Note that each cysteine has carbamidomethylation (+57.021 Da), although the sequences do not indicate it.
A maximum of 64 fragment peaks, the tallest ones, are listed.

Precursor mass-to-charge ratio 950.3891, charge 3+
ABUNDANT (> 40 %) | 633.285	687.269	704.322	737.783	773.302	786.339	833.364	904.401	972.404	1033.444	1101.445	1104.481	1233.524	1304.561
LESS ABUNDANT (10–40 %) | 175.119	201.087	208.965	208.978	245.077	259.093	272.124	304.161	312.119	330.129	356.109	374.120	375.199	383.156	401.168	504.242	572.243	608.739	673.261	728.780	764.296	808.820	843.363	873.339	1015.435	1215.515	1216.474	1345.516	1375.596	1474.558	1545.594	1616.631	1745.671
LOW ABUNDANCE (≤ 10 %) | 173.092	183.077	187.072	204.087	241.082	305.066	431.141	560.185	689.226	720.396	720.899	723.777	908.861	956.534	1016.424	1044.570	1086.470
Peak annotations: 175.119 y1 +R | 304.161 y2 +E | 375.199 y3 +A | 504.242 y4 +E | 633.285 y5 +E | 704.322 y6 +A | 833.364 y7 +E | 904.401 y8 +A | 1033.444 y9 +E | 1104.481 y10 +A | 1233.524 y11 +E | 1304.561 y12 +A | 1375.596 y13 +A | 572.243 b6 | 687.269 b7 +D | 786.339 b8 +V | 843.363 b9 +G | 972.404 b10 +E | 1101.445 b11 +E | 1216.474 b12 +D | 608.739 b12^2+ | 1345.516 b13 +E | 673.261 b13^2+ | 1474.558 b14 +E | 737.783 b14^2+ | 1545.594 b15 +A | 773.302 b15^2+ | 1616.631 b16 +A | 808.820 b16^2+ | 1745.671 b17 +E | 873.339 b17^2+ | 908.861 b18^2+ +A | 1015.435 y9-18 | 1016.424 y9-17 | 1086.470 y10-18 | 1215.515 y11-18 | 728.780 b14-18^2+ | 764.296 b15-18^2+ | 173.092 int(EA-28) | 183.077 int(EA-18) | 187.072 int(GE) | 201.087 int(EA) | 241.082 int(EE-18) | 245.077 int(ED) | 259.093 int(EE) | 272.124 int(DVG) | 330.129 int(DDV) | 356.109 int(EED-18) | 374.120 int(EED) | 401.168 int(DVGE) | 431.141 int(GEED)
Best candidate: RGGGEDDVGEEDEEAAEAEAEAEEAER
Confidence: 0.99
Other candidates: n/a
Modifications: none
Molecular formula: C110H169N33O56
Calculated monoisotopic mass: 2848.1391 Da
Intensity explained: 91%
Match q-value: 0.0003
From protein: Neurosecretory protein VGF (Vgf, Q0VGU4)
Residues: 374-400
Taxon: Mus musculus
Order not fixed by the main ion series: R1-D6

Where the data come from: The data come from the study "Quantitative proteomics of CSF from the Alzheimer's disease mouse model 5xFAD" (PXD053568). Sample organism: Mus musculus. 5 µL CSF digested with LysC/trypsin in ammonium bicarbonate with deoxycholate, reduced and alkylated, STAGE-tip C18 desalting; EASY-nLC 1000, 120 min gradient, Q Exactive HF, DDA and DIA; label-free quantification. Experimental condition: material: cerebrospinal fluid. Digestion enzyme: trypsin. The fragmentation method was HCD, and the measurements were made on Q Exactive HF.